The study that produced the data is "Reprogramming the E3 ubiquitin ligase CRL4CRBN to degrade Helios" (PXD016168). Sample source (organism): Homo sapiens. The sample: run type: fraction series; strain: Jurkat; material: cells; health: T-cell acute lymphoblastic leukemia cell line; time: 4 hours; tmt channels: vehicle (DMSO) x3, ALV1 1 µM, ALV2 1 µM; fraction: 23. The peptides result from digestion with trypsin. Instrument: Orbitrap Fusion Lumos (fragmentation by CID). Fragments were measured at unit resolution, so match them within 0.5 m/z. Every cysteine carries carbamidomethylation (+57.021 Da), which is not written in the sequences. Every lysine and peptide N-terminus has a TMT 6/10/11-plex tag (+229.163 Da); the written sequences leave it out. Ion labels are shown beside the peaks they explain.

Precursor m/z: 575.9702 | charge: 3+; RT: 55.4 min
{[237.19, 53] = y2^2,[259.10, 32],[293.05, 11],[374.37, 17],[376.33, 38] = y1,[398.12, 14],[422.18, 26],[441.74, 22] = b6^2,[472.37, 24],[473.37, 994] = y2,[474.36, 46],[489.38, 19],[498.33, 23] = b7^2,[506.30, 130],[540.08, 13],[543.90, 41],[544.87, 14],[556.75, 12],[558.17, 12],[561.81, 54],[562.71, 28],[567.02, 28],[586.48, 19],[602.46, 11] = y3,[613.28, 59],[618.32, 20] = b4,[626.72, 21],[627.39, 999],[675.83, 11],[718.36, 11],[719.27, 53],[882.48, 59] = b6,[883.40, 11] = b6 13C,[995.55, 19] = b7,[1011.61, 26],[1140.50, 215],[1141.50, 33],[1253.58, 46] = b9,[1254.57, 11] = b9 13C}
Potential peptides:
1. DEGSYTLEEPK: 99%
Mods: only the fixed ones | Error: +0.8 ppm | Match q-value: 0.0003 | Source protein: Syndecan-3 (SDC3, O75056) | Precursor neutral mass: 1724.889 Da | Stretches of unproven order: D1-S4, Y5-T6